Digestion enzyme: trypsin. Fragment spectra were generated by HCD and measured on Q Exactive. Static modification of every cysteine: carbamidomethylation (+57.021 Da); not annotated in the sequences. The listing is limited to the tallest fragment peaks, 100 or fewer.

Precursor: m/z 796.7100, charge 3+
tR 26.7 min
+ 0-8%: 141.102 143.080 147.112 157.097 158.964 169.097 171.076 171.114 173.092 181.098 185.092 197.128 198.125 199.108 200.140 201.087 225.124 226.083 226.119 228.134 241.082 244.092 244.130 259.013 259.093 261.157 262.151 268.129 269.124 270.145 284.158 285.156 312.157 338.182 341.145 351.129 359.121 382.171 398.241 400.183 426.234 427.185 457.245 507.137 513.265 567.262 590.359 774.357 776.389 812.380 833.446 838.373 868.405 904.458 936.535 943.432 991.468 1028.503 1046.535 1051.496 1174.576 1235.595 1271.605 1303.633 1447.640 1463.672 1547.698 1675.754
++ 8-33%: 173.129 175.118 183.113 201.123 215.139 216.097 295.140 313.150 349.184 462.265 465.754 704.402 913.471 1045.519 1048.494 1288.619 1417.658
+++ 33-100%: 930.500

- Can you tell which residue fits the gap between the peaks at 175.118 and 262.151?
  A residue mass of 87.032, that of serine (S), matches the observed gap of 87.033.

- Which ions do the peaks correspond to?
  157.097 (int SP-CO); 171.114 (int PT-CO); 173.129 (a2+); 175.118 (y1+); 181.098 (int PT-H2O); 183.113 (b2-H2O+); 185.092 (int SP); 199.108 (int PT); 200.140 (int NI-CO); 201.123 (b2+); 216.097 (int TN); 226.083 (int EN-H2O); 228.134 (int NI); 241.082 (int EE-H2O); 244.092 (int EN); 259.093 (int EE); 262.151 (y2+); 270.145 (b3-H2O+); 295.140 (int PTN-H2O); 313.150 (int PTN); 341.145 (int PEN); 349.184 (y3+); 359.121 (int NED); 400.183 (int SPTN); 426.234 (int PTNI); 457.245 (y8-NH3++); 462.265 (y4+); 465.754 (y8++); 590.359 (y5+); 704.402 (y6+); 833.446 (y7+); 838.373 (y14++); 913.471 (y8-NH3+); 930.500 (y8+); 943.432 (y16-NH3++); 1028.503 (y9-NH3+); 1045.519 (y9+); 1174.576 (y10+); 1271.605 (y11-NH3+); 1288.619 (y11+); 1417.658 (y12+); 1675.754 (y14+)

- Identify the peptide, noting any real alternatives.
  VTSPTNIEEENEDPENKISSR
Est. probability: 0.99
Alternatives: none in contention